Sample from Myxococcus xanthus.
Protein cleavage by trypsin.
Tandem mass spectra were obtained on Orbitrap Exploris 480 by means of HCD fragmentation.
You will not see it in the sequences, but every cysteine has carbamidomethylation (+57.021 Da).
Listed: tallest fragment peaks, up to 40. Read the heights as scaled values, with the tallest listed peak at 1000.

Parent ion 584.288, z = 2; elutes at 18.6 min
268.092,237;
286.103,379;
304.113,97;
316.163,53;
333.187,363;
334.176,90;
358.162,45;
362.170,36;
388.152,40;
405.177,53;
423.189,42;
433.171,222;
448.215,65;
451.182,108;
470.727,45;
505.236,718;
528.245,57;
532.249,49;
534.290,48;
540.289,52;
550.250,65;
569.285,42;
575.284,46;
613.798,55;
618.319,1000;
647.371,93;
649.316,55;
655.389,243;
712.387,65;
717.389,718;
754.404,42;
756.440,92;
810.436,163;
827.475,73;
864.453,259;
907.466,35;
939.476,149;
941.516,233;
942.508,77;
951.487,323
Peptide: DTSFVLGDGTR (almost certain)
Modifications: none | Intensity explained: 69% | Measured neutral mass: 1166.561 Da | Order taken from the database: D1-T2, G9-R11
Labelled peaks: 286.103 b3-H2O | 304.113 b3 | 316.163 y3-NH3 | 333.187 y3 | 334.176 SFV internal | 423.189 a4 | 433.171 b4-H2O | 448.215 y4 | 451.182 b4 | 505.236 y5 | 550.250 b5 | 575.284 precursor-H2O++ | 618.319 y6 | 717.389 y7 | 864.453 y8 | 951.487 y9